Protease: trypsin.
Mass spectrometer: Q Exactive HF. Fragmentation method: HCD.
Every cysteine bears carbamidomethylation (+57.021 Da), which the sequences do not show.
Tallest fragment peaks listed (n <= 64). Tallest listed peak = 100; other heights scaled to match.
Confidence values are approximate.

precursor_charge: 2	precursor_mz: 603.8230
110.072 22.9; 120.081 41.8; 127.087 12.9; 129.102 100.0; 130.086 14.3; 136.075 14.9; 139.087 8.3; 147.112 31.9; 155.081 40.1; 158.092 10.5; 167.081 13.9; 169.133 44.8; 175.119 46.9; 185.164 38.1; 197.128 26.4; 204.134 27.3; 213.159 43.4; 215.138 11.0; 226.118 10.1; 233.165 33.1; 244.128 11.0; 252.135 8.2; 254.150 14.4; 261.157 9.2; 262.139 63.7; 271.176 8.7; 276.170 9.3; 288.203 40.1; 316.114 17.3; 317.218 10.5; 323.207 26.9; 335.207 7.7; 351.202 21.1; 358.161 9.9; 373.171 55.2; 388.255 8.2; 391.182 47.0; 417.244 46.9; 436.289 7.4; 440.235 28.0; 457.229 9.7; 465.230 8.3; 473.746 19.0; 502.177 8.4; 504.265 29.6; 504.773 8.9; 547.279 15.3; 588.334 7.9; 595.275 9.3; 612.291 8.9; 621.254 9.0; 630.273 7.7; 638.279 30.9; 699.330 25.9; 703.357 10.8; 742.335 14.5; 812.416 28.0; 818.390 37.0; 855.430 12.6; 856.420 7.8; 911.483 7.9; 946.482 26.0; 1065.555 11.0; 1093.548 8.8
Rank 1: IFKDDAEALGK
Assignment confidence: high
Not ruled out: none in contention
Mass error: +1.9 ppm
Explained intensity: 30%
Observed mass: 1205.631 Da
Explained peaks:
120.081 imm F
129.102 y1-H2O
130.086 y1-NH3
147.112 y1
204.134 y2
233.165 a2
261.157 b2
316.114 int DAE
317.218 y3
388.255 y4
465.230 y9-NH3²⁺
473.746 y9²⁺
547.279 y10²⁺
588.334 y6
703.357 y7
818.390 y8
946.482 y9
1093.548 y10